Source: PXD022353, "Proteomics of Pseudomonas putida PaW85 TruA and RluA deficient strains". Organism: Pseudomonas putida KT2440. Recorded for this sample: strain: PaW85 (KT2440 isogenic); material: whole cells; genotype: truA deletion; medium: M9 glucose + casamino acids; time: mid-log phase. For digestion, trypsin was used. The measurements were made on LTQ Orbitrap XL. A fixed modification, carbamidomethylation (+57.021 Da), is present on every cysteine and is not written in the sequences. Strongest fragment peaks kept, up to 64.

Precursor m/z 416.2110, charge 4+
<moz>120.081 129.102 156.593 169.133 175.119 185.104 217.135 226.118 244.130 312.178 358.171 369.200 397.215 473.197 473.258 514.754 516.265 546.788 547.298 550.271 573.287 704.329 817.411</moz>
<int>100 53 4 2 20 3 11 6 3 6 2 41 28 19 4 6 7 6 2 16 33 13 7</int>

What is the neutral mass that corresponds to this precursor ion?
The neutral mass is 1660.815 Da, from (m/z − 1.00728) × 4.

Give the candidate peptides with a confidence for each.
DKNDPFKLMGFGHR (prob. 0.98)

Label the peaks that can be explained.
[(120.081, "imm. F"), (369.200, "y3"), (573.287, "y5"), (397.215, "y10+++"), (175.119, "y1"), (473.197, "b4"), (704.329, "y6"), (817.411, "y7"), (516.265, "y4"), (226.118, "b2-H2O"), (546.788, "y9++"), (312.178, "y2"), (156.593, "y2++"), (473.258, "y8++"), (185.104, "y3++"), (244.130, "b2"), (358.171, "b3")]

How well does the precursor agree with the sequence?
The deviation from the calculated m/z of 416.2109 is +0.3 ppm.

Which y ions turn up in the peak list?
y1, y2, y3, y4, y5, y6, y7, y8, y9 and y10.

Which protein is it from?
Citrate synthase (gltA, Q88FA4), residues 294 to 307.